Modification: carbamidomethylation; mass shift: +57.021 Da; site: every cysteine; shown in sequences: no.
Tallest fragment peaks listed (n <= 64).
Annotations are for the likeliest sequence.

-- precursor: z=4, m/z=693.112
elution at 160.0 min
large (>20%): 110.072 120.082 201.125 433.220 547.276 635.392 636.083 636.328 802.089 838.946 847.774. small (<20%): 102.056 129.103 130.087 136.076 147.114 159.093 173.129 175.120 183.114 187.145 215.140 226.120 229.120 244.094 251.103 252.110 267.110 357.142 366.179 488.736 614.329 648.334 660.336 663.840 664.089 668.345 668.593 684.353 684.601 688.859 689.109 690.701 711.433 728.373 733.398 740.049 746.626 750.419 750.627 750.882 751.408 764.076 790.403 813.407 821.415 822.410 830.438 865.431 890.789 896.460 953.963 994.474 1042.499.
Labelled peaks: 175.120 (y1 +R) | 635.392 (y5) | 750.419 (y6 +D) | 733.398 (y12^2) | 838.946 (y14^2 +PN) | 896.460 (y15^2 +D) | 764.076 (y19^3) | 802.089 (y20^3 +N) | 847.774 (y21^3 +H) | 636.083 (y21^4) | 890.789 (y22^3 +E) | 668.345 (y22^4) | 229.120 (b2 +VE) | 366.179 (b3 +H) | 865.431 (b7) | 433.220 (b7^2) | 547.276 (b9^2 +LD) | 953.963 (b16^2) | 830.438 (y14-NH3^2) | 201.125 (a2) | 688.859 (prec-NH3^4) | 187.145 (internal TL-CO) | 215.140 (internal TL) | 252.110 (internal HN) | 267.110 (internal EH) | 102.056 (Imm-E) | 110.072 (Imm-H) | 120.082 (Imm-F) | 636.328 (y21^4+i) | 668.593 (y22^4+i) | 689.109 (prec-NH3^4+i)
Likeliest peptide: VEHNQRTLDPNSPRDFIDSFLIR
Chance of being right: 0.99
Runners-up: none
Formula: C121H189N37O38
Monoisotopic mass: 2768.3994 Da
Backbone bonds with an ion: 12 of 22
Residues the ladder does not order: Q5-T7, P10-N11, S12-F16, S19-I22

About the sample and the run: Taxonomy: Homo sapiens. Sample details: method: Q Exactive, LC-MS/MS. The protein sample was treated with trypsin for digestion. The peptide ions were fragmented by HCD.